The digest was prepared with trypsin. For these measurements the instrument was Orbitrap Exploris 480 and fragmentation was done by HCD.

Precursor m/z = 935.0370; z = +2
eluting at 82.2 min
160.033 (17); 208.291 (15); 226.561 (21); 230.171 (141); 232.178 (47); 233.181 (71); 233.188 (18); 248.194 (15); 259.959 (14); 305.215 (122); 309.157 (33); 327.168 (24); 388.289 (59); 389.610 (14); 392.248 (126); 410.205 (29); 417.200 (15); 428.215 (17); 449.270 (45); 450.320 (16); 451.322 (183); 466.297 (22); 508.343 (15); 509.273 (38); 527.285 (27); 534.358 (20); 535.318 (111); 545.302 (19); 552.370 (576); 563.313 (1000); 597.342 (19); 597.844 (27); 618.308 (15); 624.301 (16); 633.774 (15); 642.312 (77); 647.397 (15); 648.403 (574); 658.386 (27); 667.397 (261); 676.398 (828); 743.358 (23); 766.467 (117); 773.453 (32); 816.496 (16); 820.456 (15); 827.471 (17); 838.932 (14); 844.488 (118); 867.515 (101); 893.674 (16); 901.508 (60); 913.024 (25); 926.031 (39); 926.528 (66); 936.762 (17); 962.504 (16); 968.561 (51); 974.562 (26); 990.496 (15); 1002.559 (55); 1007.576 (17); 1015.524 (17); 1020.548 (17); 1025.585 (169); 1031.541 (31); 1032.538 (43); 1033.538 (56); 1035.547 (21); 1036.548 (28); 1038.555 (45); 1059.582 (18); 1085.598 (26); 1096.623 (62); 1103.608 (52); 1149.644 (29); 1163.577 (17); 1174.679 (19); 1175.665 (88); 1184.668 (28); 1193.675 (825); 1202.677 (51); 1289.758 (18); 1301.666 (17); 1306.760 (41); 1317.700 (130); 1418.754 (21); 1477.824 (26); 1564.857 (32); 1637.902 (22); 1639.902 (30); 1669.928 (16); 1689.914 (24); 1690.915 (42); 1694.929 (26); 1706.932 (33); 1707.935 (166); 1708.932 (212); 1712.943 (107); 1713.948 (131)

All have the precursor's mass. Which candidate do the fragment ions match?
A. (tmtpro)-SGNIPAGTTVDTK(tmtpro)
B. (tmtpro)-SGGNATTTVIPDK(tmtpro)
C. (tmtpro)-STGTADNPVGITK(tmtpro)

It's A: (tmtpro)-SGNIPAGTTVDTK(tmtpro).

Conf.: confident
Annotation: 563.313: b3, 676.398: b4, 1193.675: y9, 552.370: y2, 648.403: a4, 667.397: y3, 451.322: y1, 1025.585: y7, 1317.700: b11, 392.248: b1, 305.215: cleaved tag, 844.488: b6, 766.467: y4, 535.318: a3, 867.515: y5, 1175.665: y9-H2O, 926.528: precursor-NH3 2+, 1096.623: y8, 901.508: b7, 1002.559: b8, 1103.608: b9, 968.561: y6, 1202.677: b10, 449.270: b2, 1306.760: y10, 926.031: precursor-H2O 2+, 773.453: b5, 1184.668: b10-H2O, 597.844: y9 2+ iso1, 658.386: b4-H2O, 527.285: internal-PAGTTV, 1477.824: y12, 974.562: a8, 1085.598: b9-H2O, 327.168: internal-PAGT, 1418.754: b12, 534.358: y2-H2O, 1174.679: a10, 597.342: y9 2+, 545.302: b3-H2O, 428.215: internal-PAGTT, 1007.576: y7-H2O, 816.496: a6, 417.200: internal-TTVD